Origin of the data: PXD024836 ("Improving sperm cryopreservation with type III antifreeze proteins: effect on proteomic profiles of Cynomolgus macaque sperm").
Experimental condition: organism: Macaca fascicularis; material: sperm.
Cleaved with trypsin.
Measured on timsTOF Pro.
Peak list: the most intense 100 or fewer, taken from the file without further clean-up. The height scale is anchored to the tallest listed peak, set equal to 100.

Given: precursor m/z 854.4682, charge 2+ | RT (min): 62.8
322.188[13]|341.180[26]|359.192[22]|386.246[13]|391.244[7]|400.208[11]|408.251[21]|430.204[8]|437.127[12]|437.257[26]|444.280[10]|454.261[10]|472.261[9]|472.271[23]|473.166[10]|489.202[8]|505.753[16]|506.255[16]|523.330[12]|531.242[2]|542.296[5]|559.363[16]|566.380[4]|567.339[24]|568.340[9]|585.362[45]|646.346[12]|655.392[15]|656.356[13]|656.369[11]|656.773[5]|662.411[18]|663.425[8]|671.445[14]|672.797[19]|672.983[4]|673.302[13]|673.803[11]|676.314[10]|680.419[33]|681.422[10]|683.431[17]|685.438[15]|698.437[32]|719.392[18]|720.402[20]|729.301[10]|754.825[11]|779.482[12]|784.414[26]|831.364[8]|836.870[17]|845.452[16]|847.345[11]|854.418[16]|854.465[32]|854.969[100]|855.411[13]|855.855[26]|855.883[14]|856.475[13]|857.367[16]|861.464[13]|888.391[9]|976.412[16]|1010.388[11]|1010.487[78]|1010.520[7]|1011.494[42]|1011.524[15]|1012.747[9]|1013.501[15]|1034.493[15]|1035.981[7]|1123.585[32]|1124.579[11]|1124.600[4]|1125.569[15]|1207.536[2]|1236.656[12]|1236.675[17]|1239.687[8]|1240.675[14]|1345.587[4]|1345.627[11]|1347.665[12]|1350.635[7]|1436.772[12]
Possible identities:
1. SLASLLLPEEPVHFR (confidence 99%)
Monoisotopic mass: 1706.9356 Da
Matched intensity: 29%
Bond coverage: 7 of 14
Precursor neutral mass: 1706.922 Da
Identified fragments:
322.188	y2
784.414	y6
1010.520	y8
505.753	y8(2+)
1123.585	y9
1236.675	y10
1436.772	y12
359.192	b4
472.271	b5
585.362	b6
698.437	b7
341.180	b4-H2O
454.261	b5-H2O
567.339	b6-H2O
680.419	b7-H2O
444.280	a5
845.452	p-H2O(2+)
506.255	y8(2+)+i
568.340	b6-H2O+i
681.422	b7-H2O+i
1124.579	y9+i